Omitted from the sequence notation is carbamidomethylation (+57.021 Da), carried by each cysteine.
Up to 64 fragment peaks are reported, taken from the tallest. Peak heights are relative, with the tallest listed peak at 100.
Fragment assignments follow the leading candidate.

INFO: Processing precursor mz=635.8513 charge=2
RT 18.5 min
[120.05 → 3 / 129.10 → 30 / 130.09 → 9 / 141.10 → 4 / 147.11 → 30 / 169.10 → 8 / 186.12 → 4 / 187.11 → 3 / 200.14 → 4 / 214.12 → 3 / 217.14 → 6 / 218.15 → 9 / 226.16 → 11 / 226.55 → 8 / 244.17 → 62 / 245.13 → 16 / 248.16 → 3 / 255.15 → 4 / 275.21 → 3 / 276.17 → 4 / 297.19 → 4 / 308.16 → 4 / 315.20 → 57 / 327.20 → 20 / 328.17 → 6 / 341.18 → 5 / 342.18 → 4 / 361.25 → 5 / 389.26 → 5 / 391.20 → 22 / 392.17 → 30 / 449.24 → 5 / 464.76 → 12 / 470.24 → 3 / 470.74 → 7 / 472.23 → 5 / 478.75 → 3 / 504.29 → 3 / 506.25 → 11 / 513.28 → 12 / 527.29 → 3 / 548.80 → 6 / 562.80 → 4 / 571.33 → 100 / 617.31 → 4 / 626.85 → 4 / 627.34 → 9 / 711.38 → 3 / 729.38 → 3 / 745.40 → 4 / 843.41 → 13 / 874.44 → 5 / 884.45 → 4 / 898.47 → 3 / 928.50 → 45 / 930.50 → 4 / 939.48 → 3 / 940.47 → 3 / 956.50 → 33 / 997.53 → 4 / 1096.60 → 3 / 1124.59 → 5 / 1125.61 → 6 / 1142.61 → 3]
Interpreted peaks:
y1 +K	147.11
y2 +A	218.15
y3 +P	315.20
y8	928.50
y8^2	464.76
b3 +RWE	472.23
b5 +KE	729.38
b6 +N	843.41
b7 +I	956.50
b7^2	478.75
b8^2 +P	527.29
b9 +A	1124.59
b9^2	562.80
y1-H2O	129.10
y1-NH3	130.09
y2-H2O	200.14
y3-H2O	297.19
y9-H2O^2	548.80
b7-NH3	939.48
b7-NH3^2	470.24
parent-H2O^2	626.85
parent-NH3^2	627.34
Best candidate: RWEKENIPAK
Match confidence: firm
PTMs: none
Precursor error: +4.0 ppm
Intensity explained: 41%
Bond coverage: 7 of 9
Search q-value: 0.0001
From protein: Large ribosomal subunit protein uL2 (rplB, H9UD94)
Protein positions: 69-78
Taxon: Fervidobacterium pennivorans
Neutral mass: 1269.688 Da

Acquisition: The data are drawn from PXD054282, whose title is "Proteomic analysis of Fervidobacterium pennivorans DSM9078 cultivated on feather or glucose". Source organism: Fervidobacterium pennivorans DSM 9078. Sample conditions: strain: DSM 9078; genome: CP003260. Protein cleavage by trypsin. MS/MS acquired on Orbitrap Exploris 480.